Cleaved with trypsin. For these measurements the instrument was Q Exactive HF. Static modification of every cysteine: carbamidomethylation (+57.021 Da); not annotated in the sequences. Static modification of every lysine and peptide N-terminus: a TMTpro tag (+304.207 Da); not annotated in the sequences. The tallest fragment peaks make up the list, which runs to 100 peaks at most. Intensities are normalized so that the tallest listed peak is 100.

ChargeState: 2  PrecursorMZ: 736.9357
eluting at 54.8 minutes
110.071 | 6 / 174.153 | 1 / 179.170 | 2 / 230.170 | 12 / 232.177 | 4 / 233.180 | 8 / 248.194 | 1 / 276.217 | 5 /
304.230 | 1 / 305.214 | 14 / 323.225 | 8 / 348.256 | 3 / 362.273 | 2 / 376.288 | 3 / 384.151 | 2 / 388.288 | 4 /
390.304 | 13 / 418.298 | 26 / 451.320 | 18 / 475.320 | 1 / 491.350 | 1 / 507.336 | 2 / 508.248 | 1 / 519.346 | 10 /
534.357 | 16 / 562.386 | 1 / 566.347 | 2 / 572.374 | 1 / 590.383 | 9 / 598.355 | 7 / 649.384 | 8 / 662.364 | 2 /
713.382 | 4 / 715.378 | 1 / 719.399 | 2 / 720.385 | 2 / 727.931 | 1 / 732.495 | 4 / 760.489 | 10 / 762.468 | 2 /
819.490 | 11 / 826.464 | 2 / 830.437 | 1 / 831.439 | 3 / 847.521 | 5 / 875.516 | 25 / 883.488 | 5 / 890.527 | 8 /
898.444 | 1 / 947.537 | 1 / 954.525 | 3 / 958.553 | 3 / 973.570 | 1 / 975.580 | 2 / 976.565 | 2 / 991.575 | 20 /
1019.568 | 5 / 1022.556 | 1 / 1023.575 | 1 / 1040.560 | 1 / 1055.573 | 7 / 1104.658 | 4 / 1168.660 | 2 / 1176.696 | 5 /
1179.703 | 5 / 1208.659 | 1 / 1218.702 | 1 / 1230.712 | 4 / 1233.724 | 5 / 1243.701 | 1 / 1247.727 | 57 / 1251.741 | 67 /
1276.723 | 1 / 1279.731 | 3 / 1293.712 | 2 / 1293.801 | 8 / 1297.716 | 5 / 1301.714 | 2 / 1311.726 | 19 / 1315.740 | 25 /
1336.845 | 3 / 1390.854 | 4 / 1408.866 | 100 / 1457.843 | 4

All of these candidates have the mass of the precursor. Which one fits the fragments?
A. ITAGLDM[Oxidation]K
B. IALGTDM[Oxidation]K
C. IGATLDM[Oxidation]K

A fits best. A count of matched b and y ions gives 13 for A, 8 for B and 10 for C.

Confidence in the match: firm
Assigned peaks: 418.298: b1 | 875.516: b6 | 991.575: y7-CH4SO | 451.320: y1 | 534.357: y2-CH4SO | 305.214: intact tag | 390.304: a1 | 819.490: y5-CH4SO | 519.346: b2 | 760.489: b5 | 590.383: b3 | 649.384: y3-CH4SO | 890.527: y6-CH4SO | 598.355: y2 | 1055.573: y7 | 847.521: a6 | 883.488: y5 | 732.495: a5 | 713.382: y3 | 954.525: y6 | 958.553: b7-CH4SO | 762.468: y4-CH4SO | 826.464: y4 | 562.386: a3 | 1022.556: b7 | 727.931: precursor-H2O++ | 572.374: b3-H2O | 491.350: a2